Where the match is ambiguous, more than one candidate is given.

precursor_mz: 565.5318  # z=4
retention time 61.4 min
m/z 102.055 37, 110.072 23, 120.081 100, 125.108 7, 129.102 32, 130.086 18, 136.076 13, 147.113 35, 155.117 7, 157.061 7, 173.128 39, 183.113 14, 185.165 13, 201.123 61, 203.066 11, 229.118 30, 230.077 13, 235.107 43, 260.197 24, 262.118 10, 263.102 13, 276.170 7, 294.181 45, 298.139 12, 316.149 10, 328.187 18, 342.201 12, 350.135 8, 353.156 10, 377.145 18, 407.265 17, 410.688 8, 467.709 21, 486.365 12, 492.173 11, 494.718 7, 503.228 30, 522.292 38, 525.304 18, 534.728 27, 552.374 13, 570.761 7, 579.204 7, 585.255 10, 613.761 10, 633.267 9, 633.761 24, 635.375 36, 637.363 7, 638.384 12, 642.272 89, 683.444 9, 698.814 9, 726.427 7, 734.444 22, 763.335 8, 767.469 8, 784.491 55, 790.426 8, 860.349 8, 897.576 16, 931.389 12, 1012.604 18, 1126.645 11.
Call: NTHATTH[+57.0215]NAYDLEVIDIFK (about even, 60%) / NTH[+57.0215]ATTHNAYDLEVIDIFK (less likely, 10%) / none of these (less likely, 30%)
Measured neutral mass: 2258.098 Da
Peak assignments (first sequence): imm F (120.081); b11++ (642.272); internal DL-CO (201.123); y2 (294.181); internal AY (235.107); y4 (522.292); imm E (102.055); y5 (635.375); y1 (147.113); y1-H2O (129.102); internal DL (229.118); b9++ (503.228); b11-NH3++ (633.761); imm H (110.072); y6 (734.444); b8++ (467.709); internal VID (328.187); y1-NH3 (130.086); y3 (407.265); imm Y (136.076); internal LEV (342.201); b3 (353.156); b12++ (698.814); b11-H2O++ (633.267); b7++ (410.688); b13++ (763.335); internal AYD (350.135); b9-NH3++ (494.718); y2-H2O (276.170)

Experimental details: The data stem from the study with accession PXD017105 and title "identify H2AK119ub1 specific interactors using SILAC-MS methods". Origin (species): Homo sapiens. Recorded for this sample: strain: HEK293T; material: nuclear extract pull-down; extract: mononucleosome pull-down, in-gel digest; bait: H2AK119ub1 mononucleosome and unmodified H2A mononucleosome mixed. Cleaved with trypsin. Instrument and fragmentation method: Q Exactive, HCD.